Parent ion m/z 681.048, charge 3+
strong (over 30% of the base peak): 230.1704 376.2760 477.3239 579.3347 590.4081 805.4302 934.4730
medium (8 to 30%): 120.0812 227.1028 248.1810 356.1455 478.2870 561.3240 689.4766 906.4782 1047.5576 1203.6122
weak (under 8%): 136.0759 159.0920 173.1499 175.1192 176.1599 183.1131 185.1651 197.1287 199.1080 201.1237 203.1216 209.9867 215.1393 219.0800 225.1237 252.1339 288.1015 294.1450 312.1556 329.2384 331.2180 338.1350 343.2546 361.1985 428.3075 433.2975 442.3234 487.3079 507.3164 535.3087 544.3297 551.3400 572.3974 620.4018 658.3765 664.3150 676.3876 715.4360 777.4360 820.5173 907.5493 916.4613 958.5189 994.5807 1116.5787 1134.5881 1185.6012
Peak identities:
m/z 376.2760: y1 +K[+229.1629]
m/z 477.3239: y2 +T
m/z 590.4081: y3 +L
m/z 689.4766: y4 +V
m/z 820.5173: y5 +M
m/z 907.5493: y6 +S
m/z 994.5807: y7 +S
m/z 331.2180: b1 +[+229.1629]-T
m/z 478.2870: b2 +F
m/z 579.3347: b3 +T
m/z 676.3876: b4 +P
m/z 805.4302: b5 +E
m/z 934.4730: b6 +E
m/z 1047.5576: b7 +I
m/z 1134.5881: b8 +S
m/z 572.3974: y3-H2O
m/z 561.3240: b3-H2O
m/z 658.3765: b4-H2O
m/z 916.4613: b6-H2O
m/z 1116.5787: b8-H2O
m/z 1203.6122: b9-H2O
m/z 551.3400: a3
m/z 777.4360: a5
m/z 906.4782: a6
m/z 183.1131: internal IS-H2O
m/z 197.1287: internal LT-H2O
m/z 199.1080: internal TP
m/z 201.1237: internal IS
m/z 215.1393: internal LT
m/z 219.0800: internal SM
m/z 227.1028: internal PE
m/z 338.1350: internal PEE-H2O
m/z 356.1455: internal PEE
m/z 120.0812: imm F
m/z 230.1704: intact tag
Assignment: [+229.1629]-TFTPEEISSMVLTK[+229.1629] - 99%
Modifications: a TMT 6/10/11-plex tag on the N-terminus and a TMT 6/10/11-plex tag on K14
Formula: C86[13C]8H155N17[15N]2O28S
Monoisotopic mass: 2040.1219 Da
Explained intensity: 85%
Residues whose order the peaks leave open: none

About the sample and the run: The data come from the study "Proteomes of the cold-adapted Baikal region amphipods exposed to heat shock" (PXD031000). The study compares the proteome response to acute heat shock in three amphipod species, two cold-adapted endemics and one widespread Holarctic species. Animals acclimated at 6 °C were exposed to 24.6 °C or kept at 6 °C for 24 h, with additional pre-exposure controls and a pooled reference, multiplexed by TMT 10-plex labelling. Sample details: organism: Eulimnogammarus cyaneus; material: whole body; mixed conditions: heat shock (24.6 °C, 24 h), control 6 °C before and after exposition, pooled reference. The digesting enzyme was trypsin. The data come from Q Exactive. Note that fragments of known charge are reported as if singly charged.